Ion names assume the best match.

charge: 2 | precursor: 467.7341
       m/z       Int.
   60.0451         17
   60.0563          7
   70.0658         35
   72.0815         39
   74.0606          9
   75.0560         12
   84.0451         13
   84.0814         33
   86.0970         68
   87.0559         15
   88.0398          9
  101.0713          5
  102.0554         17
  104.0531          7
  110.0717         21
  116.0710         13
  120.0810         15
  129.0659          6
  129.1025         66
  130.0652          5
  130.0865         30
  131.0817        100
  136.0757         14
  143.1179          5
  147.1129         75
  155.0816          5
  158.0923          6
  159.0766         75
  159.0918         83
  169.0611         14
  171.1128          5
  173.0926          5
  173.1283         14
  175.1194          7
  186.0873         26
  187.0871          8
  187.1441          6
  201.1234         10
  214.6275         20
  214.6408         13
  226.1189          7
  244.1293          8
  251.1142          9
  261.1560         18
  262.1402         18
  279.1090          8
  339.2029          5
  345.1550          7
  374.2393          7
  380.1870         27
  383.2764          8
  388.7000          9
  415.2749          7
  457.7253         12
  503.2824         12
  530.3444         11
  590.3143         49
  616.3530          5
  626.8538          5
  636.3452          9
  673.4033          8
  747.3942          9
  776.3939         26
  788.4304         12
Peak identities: 147.11 y1 +K | 261.16 y2 +N | 374.24 y3 +I | 503.28 y4 +E | 590.31 y5 +S | 776.39 y6 +W | 388.70 y6(2+) | 159.08 b2 +SA | 345.16 b3 +W | 129.10 y1-H2O | 130.09 y1-NH3 | 244.13 y2-NH3 | 380.19 y6-NH3(2+) | 60.05 a1 | 131.08 a2 | 84.05 imm. E-H2O | 84.08 imm. K-NH3 | 86.10 imm. L/I | 87.06 imm. N | 102.06 imm. E | 159.09 imm. W
Interpretation: SAWSEINK
Assignment confidence: confident
Also possible: nothing close
PTMs: none; Formula: C41H63N11O14; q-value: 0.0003; Protein: Translin (CNAG_03343, J9VQM4); Observed mass: 933.454 Da; Residues the ladder does not order: S1-A2

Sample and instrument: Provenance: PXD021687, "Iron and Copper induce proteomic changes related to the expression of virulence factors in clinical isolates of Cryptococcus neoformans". Source species: Cryptococcus neoformans VNI. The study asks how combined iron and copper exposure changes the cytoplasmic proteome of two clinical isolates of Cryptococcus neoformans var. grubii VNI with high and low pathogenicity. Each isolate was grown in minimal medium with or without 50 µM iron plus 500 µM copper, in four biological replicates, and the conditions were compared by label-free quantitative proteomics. The digestion used trypsin. Measured on Q Exactive HF.